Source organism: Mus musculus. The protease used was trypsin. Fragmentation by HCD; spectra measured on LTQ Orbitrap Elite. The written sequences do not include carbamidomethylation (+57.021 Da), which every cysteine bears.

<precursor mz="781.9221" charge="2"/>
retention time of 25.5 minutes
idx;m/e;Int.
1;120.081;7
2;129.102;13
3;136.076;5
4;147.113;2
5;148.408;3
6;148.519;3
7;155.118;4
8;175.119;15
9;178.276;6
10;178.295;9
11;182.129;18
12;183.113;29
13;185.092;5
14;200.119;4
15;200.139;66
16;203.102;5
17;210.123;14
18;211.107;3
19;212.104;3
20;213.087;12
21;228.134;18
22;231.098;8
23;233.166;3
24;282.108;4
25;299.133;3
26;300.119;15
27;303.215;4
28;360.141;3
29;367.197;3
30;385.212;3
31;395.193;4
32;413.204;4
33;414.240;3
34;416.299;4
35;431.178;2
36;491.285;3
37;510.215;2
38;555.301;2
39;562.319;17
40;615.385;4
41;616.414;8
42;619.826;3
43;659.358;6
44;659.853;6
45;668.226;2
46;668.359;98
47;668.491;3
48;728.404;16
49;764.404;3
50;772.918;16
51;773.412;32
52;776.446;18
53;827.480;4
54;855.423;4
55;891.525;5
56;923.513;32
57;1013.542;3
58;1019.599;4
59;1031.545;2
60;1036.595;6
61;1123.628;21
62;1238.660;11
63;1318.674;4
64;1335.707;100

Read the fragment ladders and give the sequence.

The precursor appears at m/z 781.9221 with charge 2+; its neutral mass is 1561.830 Da.

y series | from C-terminus | start H2O + H+ (19.018):
y1 175.119: +156.101 = R
y2 303.215: +128.096 = K
y3 416.299: +113.084 = L/I
y5 616.414: +200.115 = possibly L/I + S, or T + V
y6 776.446: +160.032 = C(+57.02)
y7 923.513: +147.067 = F
y8 1036.595: +113.082 = L/I
y9 1123.628: +87.033 = S
y10 1238.660: +115.032 = D
y11 1335.707: +97.047 = P
From the final y ion to the full peptide (MH+): 227.13 = possibly A + R, or L/I + N, or Q + V

Together the steps give {227.13}PDSLFC{200.115}LKR, with each open stretch written as its mass. L stands for leucine or isoleucine, which have the same mass.

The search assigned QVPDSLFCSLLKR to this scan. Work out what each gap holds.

- QV: calculated 227.127, observed 227.13
- SL: calculated 200.116, observed 200.115
Total: 1561.829 Da calculated, 1561.830 Da from the precursor.

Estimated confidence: 99%
Peaks accounted for:
120.081: F immonium
175.119: y1
185.092: int(PD-28)
200.139: a2
210.123: b2-18
211.107: b2-17
213.087: int(PD)
228.134: b2
282.108: int(PDS-18)
300.119: int(PDS)
303.215: y2
413.204: int(PDSL)
416.299: y3
510.215: b5-17
562.319: y9^2
616.414: y5
619.826: y10^2
659.358: y11-18^2
668.359: y11^2
772.918: prec-18^2
773.412: prec-17^2
776.446: y6
923.513: y7
1036.595: y8
1123.628: y9
1238.660: y10
1318.674: y11-17
1335.707: y11